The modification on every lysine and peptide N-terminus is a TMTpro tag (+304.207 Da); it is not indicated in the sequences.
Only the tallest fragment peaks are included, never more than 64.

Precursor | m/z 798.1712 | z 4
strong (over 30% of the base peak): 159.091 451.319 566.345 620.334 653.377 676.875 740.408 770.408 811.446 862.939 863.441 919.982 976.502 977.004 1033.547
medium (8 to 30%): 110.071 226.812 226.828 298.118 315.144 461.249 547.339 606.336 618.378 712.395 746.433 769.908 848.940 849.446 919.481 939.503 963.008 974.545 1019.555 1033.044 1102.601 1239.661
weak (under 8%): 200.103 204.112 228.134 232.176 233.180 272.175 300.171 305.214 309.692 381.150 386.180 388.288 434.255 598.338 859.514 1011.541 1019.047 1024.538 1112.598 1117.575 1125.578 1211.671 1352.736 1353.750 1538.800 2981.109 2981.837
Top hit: ELAQIDQHIADGELNLWQASSDK 0.99
Mods: only the fixed ones
Precursor error: -1.3 ppm
Matched intensity: 89%
Backbone bonds with an ion: 21 of 22
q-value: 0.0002
Precursor neutral mass: 3188.656 Da
What each peak is: 451.319 y_1 +K; 566.345 y_2 +D; 653.377 y_3 +S; 740.408 y_4 +S; 811.446 y_5 +A; 939.503 y_6 +Q; 1125.578 y_7 +W; 434.255 b_1 +E; 547.339 b_2 +L; 618.378 b_3 +A; 746.433 b_4 +Q; 859.514 b_5 +I; 974.545 b_6 +D; 1102.601 b_7 +Q; 1239.661 b_8 +H; 620.334 b_8(2+); 1352.736 b_9 +I; 676.875 b_9(2+); 712.395 b_10(2+) +A; 1538.800 b_11 +D; 769.908 b_11(2+); 862.939 b_13(2+) +GE; 919.481 b_14(2+) +L; 976.502 b_15(2+) +N; 1033.044 b_16(2+) +L; 461.249 y_6-H2O(2+); 1024.538 b_16-NH3(2+); 1117.575 b_17-NH3(2+); 1211.671 a_8; 200.103 int(AQ); 228.134 int(LN); 272.175 int(LW-CO); 300.171 int(LW); 315.144 int(WQ); 381.150 int(DQH); 386.180 int(WQA); 110.071 imm. H; 159.091 imm. W; 305.214 whole tag; 770.408 b_11(2+) 13C; 863.441 b_13(2+) 13C; 919.982 b_14(2+) 13C; 977.004 b_15(2+) 13C; 1033.547 b_16(2+) 13C; 1353.750 b_9 13C

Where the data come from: Digestion enzyme: trypsin. Instrument of acquisition: Orbitrap Fusion Lumos.